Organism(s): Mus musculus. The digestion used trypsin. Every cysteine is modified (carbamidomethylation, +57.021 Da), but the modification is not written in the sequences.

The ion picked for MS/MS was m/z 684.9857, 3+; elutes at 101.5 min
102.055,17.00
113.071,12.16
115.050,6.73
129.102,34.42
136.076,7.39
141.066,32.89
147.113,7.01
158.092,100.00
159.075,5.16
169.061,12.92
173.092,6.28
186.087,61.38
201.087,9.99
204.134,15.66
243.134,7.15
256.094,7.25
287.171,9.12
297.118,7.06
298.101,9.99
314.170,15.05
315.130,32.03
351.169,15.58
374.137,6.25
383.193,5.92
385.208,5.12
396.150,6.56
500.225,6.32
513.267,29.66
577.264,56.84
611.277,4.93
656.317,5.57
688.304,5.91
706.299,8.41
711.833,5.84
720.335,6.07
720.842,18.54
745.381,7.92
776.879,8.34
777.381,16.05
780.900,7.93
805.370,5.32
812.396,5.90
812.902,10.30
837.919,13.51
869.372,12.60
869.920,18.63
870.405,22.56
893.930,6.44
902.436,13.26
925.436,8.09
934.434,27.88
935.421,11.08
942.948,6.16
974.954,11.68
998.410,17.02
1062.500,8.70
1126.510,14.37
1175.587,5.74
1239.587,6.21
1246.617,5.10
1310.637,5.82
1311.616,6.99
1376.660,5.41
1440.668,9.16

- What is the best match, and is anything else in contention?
  NAEN[+0.9840]AIEALKEYEPEM[+15.9949]GK (0.90)

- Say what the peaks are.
  - imm(E), 102.055
- y1-H2O, 129.102
- imm(Y), 136.076
- y1, 147.113
- a2, 158.092
- b2-NH3, 169.061
- int AE-CO, 173.092
- b2, 186.087
- int AE, 201.087
- y2, 204.134
- int IE, 243.134
- y3-CH4SO, 287.171
- b3-H2O, 297.118
- b3-NH3, 298.101
- int AIE, 314.170
- b3, 315.130
- y3, 351.169
- int PEM[+15.9949], 374.137
- int AIEA, 385.208
- y5-CH4SO, 513.267
- y5, 577.264
- y6-H2O, 688.304
- y6, 706.299
- y12-NH3 2+, 711.833
- y12 2+, 720.335
- y13 2+, 776.879
- y7-CH4SO, 805.370
- y14 2+, 812.396
- y14 2+ 13C, 812.902
- y15-CH4SO 2+, 837.919
- y7, 869.372
- y15 2+, 869.920
- y16-CH4SO 2+, 902.436
- y16-H2O 2+, 925.436
- y16 2+, 934.434
- y8, 998.410
- y9, 1126.510
- y10-CH4SO, 1175.587
- y10, 1239.587
- y11, 1310.637

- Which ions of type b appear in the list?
  b2 and b3.